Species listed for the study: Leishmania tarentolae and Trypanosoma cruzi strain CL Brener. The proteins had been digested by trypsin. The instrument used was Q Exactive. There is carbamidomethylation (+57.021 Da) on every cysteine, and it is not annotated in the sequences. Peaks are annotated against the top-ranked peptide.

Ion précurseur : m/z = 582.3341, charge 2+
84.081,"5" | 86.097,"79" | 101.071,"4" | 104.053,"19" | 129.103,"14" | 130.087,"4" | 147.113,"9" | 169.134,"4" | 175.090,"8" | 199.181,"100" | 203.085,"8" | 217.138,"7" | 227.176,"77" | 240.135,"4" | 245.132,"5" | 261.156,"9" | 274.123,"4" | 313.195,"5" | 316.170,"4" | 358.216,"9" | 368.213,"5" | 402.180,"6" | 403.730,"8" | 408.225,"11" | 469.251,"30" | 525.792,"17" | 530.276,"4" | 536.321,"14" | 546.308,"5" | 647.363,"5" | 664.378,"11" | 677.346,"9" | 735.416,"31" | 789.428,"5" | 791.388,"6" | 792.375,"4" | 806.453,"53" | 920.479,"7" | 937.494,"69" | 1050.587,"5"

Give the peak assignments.
199.181 a2+; 86.097 Imm-L/I; 227.176 b2+; 937.494 y8+; 806.453 y7+; 735.416 y6+; 469.251 y8++; 104.053 Imm-M; 525.792 y9++; 536.321 y4+; 129.103 y1-H2O+; 408.225 y3+; 664.378 y5+; 358.216 b3+; 261.156 y2+; 147.113 y1+; 403.730 y7++; 175.090 internal MA-CO; 203.085 internal MA; 217.138 internal LM-CO; 402.180 internal MAAQ; 84.081 Imm-K-NH3; 245.132 internal LM; 789.428 y7-NH3+; 1050.587 y9+; 368.213 y6++; 274.123 internal MAA; 316.170 internal LMA; 130.087 y1-NH3+; 101.071 Imm-Q

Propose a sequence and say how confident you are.
1. LLMAAQKFNK (99%)

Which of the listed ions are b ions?
b2 and b3.

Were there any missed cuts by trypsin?
Cleavage was missed after K7, for a total of 1.

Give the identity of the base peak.
You are looking at a2+ at m/z 199.181, which corresponds to the first 2 residues (LL), charge 1+, minus CO.

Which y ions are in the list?
y1, y2, y3, y4, y5, y6, y7, y8 and y9.